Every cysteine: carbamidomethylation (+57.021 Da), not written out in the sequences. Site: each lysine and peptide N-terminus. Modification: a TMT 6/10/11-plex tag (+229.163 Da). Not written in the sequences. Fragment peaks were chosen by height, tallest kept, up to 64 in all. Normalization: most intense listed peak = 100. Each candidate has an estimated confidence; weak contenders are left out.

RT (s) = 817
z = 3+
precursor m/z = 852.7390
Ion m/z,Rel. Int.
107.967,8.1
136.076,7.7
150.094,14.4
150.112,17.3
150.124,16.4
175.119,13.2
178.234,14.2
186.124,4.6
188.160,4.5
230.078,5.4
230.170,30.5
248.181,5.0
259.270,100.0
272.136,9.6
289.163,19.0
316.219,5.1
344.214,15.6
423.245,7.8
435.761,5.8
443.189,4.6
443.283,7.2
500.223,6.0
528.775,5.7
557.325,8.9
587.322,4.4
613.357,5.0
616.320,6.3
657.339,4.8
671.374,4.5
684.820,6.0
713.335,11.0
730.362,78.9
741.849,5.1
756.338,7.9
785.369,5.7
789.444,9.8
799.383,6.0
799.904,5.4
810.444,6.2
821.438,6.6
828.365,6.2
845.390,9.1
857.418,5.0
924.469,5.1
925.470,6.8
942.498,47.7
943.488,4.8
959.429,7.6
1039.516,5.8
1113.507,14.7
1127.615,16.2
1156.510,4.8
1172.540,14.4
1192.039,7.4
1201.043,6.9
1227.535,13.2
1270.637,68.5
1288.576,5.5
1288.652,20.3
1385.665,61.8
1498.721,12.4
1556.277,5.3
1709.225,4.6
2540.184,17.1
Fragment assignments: 175.119 (y1), 230.078 (int(DN)), 230.170 (cleaved tag), 272.136 (y2-NH3), 289.163 (y2), 316.219 (a1), 344.214 (b1), 443.189 (int(NVDN)), 443.283 (b2), 500.223 (y4-NH3), 528.775 (b7^2), 557.325 (b3), 616.320 (y5), 671.374 (b4), 713.335 (y6-NH3), 730.362 (y6), 810.444 (b5-NH3), 828.365 (y7-NH3), 845.390 (y7), 925.470 (b6-NH3), 942.498 (b6), 959.429 (y8), 1039.516 (b7-NH3), 1172.540 (y10), 1270.637 (b9), 1498.721 (b11)
First choice: NVNNRDNVDNNVNDNVNNNR
Match probability: 99%
Elemental formula: C96[13C]4H163N38[15N]O40 | Precursor mass error: -2.8 ppm | Intensity explained: 47% | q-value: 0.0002 | Protein match: Probable spore germination lipoprotein YhcN (yhcN, P54598) | Position in protein: 51-70 | Species: Bacillus subtilis | Precursor neutral mass: 2555.195 Da

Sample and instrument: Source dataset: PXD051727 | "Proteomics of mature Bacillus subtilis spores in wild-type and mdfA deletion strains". Taxon: Bacillus subtilis PY79. Sample details: strain: PY79; material: mature spores; extract: high pH reversed-phase peptide fraction; fraction: 1. Protease for the digest: trypsin. Instrument of acquisition: Orbitrap Fusion.